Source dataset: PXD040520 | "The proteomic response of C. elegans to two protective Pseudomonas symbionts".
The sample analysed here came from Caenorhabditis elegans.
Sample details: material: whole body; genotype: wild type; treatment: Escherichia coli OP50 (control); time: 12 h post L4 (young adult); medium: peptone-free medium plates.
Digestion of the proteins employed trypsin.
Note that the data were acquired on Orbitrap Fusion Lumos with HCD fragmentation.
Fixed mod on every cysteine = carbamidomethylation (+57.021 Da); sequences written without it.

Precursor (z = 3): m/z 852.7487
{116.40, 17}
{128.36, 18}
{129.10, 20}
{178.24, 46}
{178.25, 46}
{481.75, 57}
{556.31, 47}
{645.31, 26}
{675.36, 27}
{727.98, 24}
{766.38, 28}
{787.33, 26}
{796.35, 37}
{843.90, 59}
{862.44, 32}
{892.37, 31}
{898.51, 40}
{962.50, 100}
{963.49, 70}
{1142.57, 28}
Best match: KNVDVPYTADTAGDFPVSM[+15.9949]QVSAK - low
Measured neutral mass: 2555.224 Da
Fragment ions:
{116.40, 17} = unknown
{128.36, 18} = unknown
{129.10, 20} = y1-18
{178.24, 46} = unknown
{178.25, 46} = unknown
{481.75, 57} = y9^2+
{556.31, 47} = b5
{645.31, 26} = unknown
{675.36, 27} = unknown
{727.98, 24} = unknown
{766.38, 28} = y7
{787.33, 26} = unknown
{796.35, 37} = unknown
{843.90, 59} = unknown
{862.44, 32} = unknown
{892.37, 31} = unknown
{898.51, 40} = y9-64
{962.50, 100} = y9
{963.49, 70} = unknown
{1142.57, 28} = unknown